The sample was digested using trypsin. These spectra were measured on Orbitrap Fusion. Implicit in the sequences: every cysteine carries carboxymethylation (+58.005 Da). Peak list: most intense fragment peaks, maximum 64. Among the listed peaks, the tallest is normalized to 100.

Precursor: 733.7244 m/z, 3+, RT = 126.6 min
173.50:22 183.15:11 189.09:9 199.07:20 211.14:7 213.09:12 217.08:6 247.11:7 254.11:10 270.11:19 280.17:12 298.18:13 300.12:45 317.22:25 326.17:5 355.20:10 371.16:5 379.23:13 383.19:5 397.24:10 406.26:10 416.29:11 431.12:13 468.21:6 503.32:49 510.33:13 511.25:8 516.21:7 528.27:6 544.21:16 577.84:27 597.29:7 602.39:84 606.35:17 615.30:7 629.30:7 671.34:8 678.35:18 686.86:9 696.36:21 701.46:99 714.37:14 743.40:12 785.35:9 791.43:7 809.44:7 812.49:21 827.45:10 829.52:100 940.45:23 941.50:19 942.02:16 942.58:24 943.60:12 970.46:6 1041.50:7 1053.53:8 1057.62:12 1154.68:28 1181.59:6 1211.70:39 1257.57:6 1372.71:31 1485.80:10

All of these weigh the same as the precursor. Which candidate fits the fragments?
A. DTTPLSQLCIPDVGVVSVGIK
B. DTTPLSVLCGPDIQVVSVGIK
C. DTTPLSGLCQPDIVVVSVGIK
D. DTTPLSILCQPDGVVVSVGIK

B - DTTPLSVLCGPDIQVVSVGIK.

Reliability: 99%
Fragment matches: {"internal PL-CO": 183.15, "a2": 189.09, "b2-H2O": 199.07, "internal PL": 211.14, "internal PD": 213.09, "b2": 217.08, "internal GPD": 270.11, "internal PLS-H2O": 280.17, "internal PLS": 298.18, "b3-H2O": 300.12, "y3": 317.22, "internal PDI": 326.17, "internal GPDI": 383.19, "internal PLSV": 397.24, "y8-H2O(2+)": 406.26, "y4": 416.29, "internal CGPD": 431.12, "y5": 503.32, "internal PLSVL": 510.33, "b5": 528.27, "y11(2+)": 577.84, "b6-H2O": 597.29, "y6": 602.39, "y12(2+)": 606.35, "b6": 615.30, "internal PLSVLC": 671.34, "y13-NH3(2+)": 678.35, "y13(2+)": 686.86, "b7-H2O": 696.36, "y7": 701.46, "b7": 714.37, "y14(2+)": 743.40, "b8-H2O": 809.44, "y8-NH3": 812.49, "b8": 827.45, "y8": 829.52, "b9-H2O": 970.46, "y10": 1057.62, "y11": 1154.68, "y12": 1211.70, "b12": 1257.57, "y13": 1372.71, "y14": 1485.80}